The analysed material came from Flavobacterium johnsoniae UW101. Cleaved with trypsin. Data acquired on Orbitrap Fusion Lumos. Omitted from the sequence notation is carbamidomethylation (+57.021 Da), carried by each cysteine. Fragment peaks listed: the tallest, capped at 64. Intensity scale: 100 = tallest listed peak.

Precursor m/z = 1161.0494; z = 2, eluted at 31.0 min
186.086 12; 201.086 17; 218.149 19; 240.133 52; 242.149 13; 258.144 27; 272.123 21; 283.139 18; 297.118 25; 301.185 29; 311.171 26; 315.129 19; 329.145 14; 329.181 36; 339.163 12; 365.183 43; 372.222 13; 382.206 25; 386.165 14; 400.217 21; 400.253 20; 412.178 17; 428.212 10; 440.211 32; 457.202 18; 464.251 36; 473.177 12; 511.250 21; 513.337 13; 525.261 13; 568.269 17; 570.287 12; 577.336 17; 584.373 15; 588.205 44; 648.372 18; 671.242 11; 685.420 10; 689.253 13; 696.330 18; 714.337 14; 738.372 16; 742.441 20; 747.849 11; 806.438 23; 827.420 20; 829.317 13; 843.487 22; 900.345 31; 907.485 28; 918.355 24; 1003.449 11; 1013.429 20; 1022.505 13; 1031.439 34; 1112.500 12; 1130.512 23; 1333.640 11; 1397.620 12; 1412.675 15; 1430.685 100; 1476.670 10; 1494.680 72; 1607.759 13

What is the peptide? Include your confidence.
ASVAAEGQLPSCQDTGTAIVM[+15.9949]AK (very strong, 99%)

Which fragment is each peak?
1430.685 = y14-CH4SO | 1494.680 = y14 | 240.133 = b3-H2O | 588.205 = int(PSCQD) | 365.183 = y3 | 329.181 = b4 | 464.251 = y4 | 301.185 = a4 | 907.485 = y9 | 258.144 = b3 | 311.171 = b4-H2O | 297.118 = int(EGQ-H2O) | 382.206 = b5-H2O | 806.438 = y8 | 843.487 = y9-CH4SO | 272.123 = int(AAE) | 400.217 = b5 | 511.250 = b6-H2O | 400.253 = y4-CH4SO | 827.420 = b9 | 742.441 = y8-CH4SO | 315.129 = int(EGQ) | 218.149 = y2 | 648.372 = y6 | 696.330 = b8-H2O | 201.086 = int(AE) | 568.269 = b7-H2O | 577.336 = y5 | 584.373 = y6-CH4SO | 714.337 = b8 | 329.145 = int(AAEG) | 386.165 = int(AEGQ) | 689.253 = int(PSCQDT) | 242.149 = int(QL) | 1022.505 = y10 | 1607.759 = y15 | 513.337 = y5-CH4SO | 372.222 = a5 | 186.086 = int(GQ) | 473.177 = int(PSCQ) | 1397.620 = y13 | 1333.640 = y13-CH4SO | 747.849 = y14++ | 1476.670 = y14-H2O | 428.212 = int(EGQL) | 685.420 = y7-CH4SO

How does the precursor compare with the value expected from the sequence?
Error -8.5 ppm vs. calculated m/z 1161.0592.

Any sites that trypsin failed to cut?
None.